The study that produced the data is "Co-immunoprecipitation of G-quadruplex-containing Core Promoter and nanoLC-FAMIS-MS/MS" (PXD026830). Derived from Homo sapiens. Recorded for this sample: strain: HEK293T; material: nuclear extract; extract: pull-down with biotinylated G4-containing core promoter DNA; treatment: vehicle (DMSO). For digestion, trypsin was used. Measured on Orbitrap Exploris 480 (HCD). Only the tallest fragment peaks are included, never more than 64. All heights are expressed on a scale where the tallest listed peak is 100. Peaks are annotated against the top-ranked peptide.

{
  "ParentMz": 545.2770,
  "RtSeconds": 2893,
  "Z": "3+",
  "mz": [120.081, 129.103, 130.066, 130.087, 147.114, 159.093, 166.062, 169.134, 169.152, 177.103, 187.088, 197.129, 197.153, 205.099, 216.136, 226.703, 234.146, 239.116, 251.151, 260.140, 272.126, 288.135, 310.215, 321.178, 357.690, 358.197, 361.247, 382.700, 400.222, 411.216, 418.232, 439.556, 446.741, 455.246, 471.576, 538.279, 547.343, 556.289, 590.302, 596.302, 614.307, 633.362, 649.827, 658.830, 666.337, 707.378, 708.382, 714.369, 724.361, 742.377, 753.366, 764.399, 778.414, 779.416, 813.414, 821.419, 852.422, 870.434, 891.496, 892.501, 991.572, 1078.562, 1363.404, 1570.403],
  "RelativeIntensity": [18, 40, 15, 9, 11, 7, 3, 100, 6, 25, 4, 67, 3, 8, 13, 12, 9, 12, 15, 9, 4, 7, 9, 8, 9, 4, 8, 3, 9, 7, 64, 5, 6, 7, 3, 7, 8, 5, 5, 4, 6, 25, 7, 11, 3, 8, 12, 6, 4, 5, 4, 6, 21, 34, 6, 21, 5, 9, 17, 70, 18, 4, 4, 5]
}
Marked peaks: 120.081 is imm F, 129.103 is y1-H2O, 130.087 is y1-NH3, 147.114 is y1, 159.093 is imm W, 177.103 is a2, 187.088 is b2-H2O, 205.099 is b2, 216.136 is y2-H2O, 234.146 is y2, 272.126 is PSS internal, 321.178 is y3, 382.700 is y7++, 400.222 is y4-H2O, 411.216 is y8++, 418.232 is y4, 439.556 is y12+++, 446.741 is y9++, 455.246 is b4, 538.279 is b5-H2O, 556.289 is b5, 590.302 is y11++, 633.362 is y6, 649.827 is y12-H2O++, 658.830 is y12++, 724.361 is b6-H2O, 742.377 is b6, 764.399 is y7, 813.414 is b7, 821.419 is y8, 852.422 is b8-H2O, 870.434 is b8, 1078.562 is y10
Suggested sequence: GFLHTWAGMSKPSSK (99%)
PTMs: none; Share of listed intensity explained: 43%; Source protein: WD repeat-containing protein 76 (WDR76, Q9H967); Location: 268-282; Species: Homo sapiens; Precursor neutral mass: 1632.809 Da; Order taken from the database: G1-F2, S10-K11